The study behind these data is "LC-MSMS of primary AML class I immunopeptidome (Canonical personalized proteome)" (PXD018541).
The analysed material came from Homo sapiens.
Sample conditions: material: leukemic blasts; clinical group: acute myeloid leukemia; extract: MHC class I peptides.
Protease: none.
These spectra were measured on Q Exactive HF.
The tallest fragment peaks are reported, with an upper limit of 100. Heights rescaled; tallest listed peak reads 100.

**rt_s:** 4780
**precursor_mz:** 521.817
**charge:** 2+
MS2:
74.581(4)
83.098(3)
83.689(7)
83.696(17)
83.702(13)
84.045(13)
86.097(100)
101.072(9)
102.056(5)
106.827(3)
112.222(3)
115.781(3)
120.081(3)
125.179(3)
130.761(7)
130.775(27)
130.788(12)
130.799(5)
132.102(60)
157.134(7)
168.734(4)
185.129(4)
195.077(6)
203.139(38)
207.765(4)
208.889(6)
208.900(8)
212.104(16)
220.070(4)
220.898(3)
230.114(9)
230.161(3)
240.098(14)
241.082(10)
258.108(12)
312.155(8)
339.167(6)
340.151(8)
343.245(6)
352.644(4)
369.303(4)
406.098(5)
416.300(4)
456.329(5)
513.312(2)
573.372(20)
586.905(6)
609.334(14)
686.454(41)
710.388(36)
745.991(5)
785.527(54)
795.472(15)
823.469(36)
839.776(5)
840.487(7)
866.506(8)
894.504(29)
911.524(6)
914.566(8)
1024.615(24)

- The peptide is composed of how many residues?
  The peptide is 9 residues long.

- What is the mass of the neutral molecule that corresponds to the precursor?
  That works out to 1041.619 Da: (m/z − 1.00728) × 2.

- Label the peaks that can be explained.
  132.102 y1, 203.139 y2, 573.372 y5, 686.454 y6, 785.527 y7, 914.566 y8, 258.108 b2, 840.487 b7, 911.524 b8, 185.129 y2-H2O, 240.098 b2-H2O, 241.082 b2-NH3, 339.167 b3-H2O, 340.151 b3-NH3, 609.334 b5-NH3, 710.388 b6-NH3, 823.469 b7-NH3, 894.504 b8-NH3, 101.072 a1, 230.114 a2, 513.312 parent-NH3^2+, 84.045 immonium E-H2O, 86.097 immonium L/I, 102.056 immonium E

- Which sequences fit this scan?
  QEVLRTLAL
Confidence: 99%